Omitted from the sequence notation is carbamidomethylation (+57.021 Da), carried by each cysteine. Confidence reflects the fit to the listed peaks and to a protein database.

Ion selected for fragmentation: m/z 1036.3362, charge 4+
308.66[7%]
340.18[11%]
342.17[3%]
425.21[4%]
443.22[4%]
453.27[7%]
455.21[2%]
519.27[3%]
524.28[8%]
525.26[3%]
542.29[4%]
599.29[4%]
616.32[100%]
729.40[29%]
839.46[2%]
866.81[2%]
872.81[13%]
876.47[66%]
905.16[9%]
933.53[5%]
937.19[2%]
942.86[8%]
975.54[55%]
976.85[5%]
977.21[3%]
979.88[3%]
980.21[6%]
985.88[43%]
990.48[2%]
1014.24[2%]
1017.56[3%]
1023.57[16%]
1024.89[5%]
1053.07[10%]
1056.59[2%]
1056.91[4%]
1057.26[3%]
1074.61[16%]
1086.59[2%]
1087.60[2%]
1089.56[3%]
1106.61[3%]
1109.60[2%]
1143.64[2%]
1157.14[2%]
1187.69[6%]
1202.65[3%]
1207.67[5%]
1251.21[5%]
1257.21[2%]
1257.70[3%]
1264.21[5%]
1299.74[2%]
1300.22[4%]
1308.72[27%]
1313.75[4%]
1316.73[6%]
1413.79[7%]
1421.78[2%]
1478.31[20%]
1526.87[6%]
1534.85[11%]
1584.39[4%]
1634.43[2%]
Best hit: AGVNTVTTLVENKKAQLVVIAHDVDPIELVVFLPALCR
Certainty: 90%
Formula: C187H313N49O54S
Precursor mass error: +4.4 ppm
Intensity explained: 84%
Cleavages seen: 14 of 37
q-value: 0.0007
Protein: Large ribosomal subunit protein eL8 (Rpl7a, P12970)
Location: 138-175
Protein's organism: Mus musculus
Marked peaks:
  519.27 y4
  616.32 y5
  308.66 y5^2+
  729.40 y6
  876.47 y7
  975.54 y8
  1074.61 y9
  1187.69 y10
  1316.73 y11
  443.22 b5
  542.29 b6
  1526.87 b15
  1251.21 b24^2+
  1308.72 b25^2+
  872.81 b25^3+
  905.16 b26^3+
  1413.79 b27^2+
  942.86 b27^3+
  1478.31 b28^2+
  985.88 b28^3+
  1534.85 b29^2+
  1023.57 b29^3+
  1584.39 b30^2+
  1056.59 b30^3+
  599.29 y5-17
  1634.43 y29-18^2+
  425.21 b5-18
  524.28 b6-18
  525.26 b6-17
  839.46 b9-18
  1300.22 b25-17^2+
  340.18 internal-PIE
  453.27 internal-PIEL
  455.21 internal-DPIE

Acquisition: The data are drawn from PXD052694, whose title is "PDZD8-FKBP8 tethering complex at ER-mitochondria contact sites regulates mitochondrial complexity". Origin (species): Mus musculus. Proximity labeling with TurboID knocked into the endogenous Pdzd8 locus of mouse Neuro2a cells was used to identify proteins near PDZD8 at ER-mitochondria contact sites. Cells were labeled with biotin and biotinylated peptides were enriched and identified by LC-MS/MS. Experimental condition: strain: Neuro2a; material: cells; genotype: Pdzd8-V5-TurboID knock-in; treatment: biotin; dose: 50 µM; time: 30 min; medium: DMEM complete; extract: streptavidin-enriched biotinylated peptides. Proteins were digested with trypsin. Which instrument? Q Exactive.